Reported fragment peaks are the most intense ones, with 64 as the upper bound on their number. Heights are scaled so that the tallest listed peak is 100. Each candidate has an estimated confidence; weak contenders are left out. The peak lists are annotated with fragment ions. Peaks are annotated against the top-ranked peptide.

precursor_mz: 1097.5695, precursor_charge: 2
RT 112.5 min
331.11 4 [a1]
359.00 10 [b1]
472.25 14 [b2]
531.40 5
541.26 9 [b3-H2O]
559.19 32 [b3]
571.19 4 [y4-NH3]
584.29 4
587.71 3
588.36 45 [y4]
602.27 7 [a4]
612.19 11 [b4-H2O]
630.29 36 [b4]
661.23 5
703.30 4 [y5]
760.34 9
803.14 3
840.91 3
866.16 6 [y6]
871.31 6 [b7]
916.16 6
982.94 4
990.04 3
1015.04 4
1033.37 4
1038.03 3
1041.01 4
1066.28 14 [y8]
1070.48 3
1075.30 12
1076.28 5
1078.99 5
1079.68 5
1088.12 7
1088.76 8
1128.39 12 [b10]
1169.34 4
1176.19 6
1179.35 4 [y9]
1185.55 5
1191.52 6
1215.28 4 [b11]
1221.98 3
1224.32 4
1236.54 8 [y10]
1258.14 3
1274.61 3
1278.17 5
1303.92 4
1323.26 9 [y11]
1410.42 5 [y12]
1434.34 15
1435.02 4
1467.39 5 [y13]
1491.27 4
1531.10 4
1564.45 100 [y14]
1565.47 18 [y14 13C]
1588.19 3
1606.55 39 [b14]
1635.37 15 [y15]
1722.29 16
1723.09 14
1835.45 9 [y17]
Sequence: (tmt)-EISAPGSSGLSIYDNWIR 0.99
PTMs: a TMT 6/10/11-plex tag on the N-terminus
Bonds covered: 14 of 17
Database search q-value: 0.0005
Protein's organism: Mus musculus
Neutral mass: 2193.124 Da
Residues whose order the peaks leave open: N15-R18

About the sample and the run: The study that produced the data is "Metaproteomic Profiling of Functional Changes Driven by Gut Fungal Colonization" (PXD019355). The sample originates from Mus musculus. Gnotobiotic mice were colonized with a bacterial consortium, a fungal consortium, both, or kept germ-free to study how gut fungi change the host proteome. Jejunal tissue was analysed with TMT 6-plex labelling, with several samples mixed in each run. The sample: material: jejunal tissue. Enzymatic digestion was performed using trypsin. MS2 spectra: CID, acquired on Orbitrap Fusion Lumos. Expect fragment mass errors of up to 0.5 m/z.